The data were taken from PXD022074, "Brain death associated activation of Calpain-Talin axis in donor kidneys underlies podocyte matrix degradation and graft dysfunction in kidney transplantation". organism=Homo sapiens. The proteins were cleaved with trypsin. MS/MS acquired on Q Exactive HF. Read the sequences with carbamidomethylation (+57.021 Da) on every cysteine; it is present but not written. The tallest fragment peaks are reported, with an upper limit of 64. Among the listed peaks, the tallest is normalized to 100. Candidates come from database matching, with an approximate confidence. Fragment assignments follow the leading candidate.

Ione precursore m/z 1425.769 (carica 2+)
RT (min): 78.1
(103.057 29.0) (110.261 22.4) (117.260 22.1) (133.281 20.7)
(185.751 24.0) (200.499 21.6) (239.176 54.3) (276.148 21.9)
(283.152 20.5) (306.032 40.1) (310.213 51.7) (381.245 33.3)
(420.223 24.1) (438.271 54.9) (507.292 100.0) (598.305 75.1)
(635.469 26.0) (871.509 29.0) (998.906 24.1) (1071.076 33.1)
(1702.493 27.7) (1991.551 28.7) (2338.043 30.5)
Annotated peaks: 239.176 is b2 | 310.213 is b3 | 438.271 is b5 | 598.305 is b6 | 871.509 is y8
Match: (+26)-IVAAGCIPLTLGGDHTITYPILQAMAK
ID confidence: low, 40%
Precursor neutral mass: 2849.523 Da